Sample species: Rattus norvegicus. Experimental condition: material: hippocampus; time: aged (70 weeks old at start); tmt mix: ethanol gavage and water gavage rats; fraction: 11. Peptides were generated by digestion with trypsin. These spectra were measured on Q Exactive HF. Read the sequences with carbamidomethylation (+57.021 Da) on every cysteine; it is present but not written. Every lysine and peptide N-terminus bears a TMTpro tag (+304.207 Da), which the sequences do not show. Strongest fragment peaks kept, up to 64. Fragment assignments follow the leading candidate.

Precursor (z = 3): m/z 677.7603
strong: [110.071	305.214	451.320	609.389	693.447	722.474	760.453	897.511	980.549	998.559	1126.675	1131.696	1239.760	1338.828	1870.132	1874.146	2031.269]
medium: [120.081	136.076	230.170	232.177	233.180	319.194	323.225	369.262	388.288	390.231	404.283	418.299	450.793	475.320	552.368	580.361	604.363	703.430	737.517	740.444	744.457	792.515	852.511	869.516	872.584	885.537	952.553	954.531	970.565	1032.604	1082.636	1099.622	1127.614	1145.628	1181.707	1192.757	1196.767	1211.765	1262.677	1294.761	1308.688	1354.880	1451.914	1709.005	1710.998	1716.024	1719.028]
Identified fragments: imm. Y 136.076, tag ion 305.214, b1++ 369.262, b2++ 450.793, y1 451.320, y2 580.361, y3 693.447, b1 737.517, y4 792.515, a2 872.584, b4 1126.675, y7 1131.696, a5 1211.765, b5 1239.760, y8 1294.761, b6 1338.828, b7 1451.914, p 2031.269
Best hit: KYPELVLEK, probability 99%
Modifications: only the fixed ones
Mass error: -0.3 ppm
Explained intensity: 31%
Precursor neutral mass: 2030.259 Da
Another precursor seems to contribute: GIEVGHTFYLGTK, charge 3, m/z 677.39; its peaks: b2 475.320, y2 552.368, b3 604.363, y3 609.389, b4 703.430, y4 722.474, b5 760.453, y5 885.537, b6 897.511, b7 998.559, y6 1032.604, b8 1145.628, b9 1308.688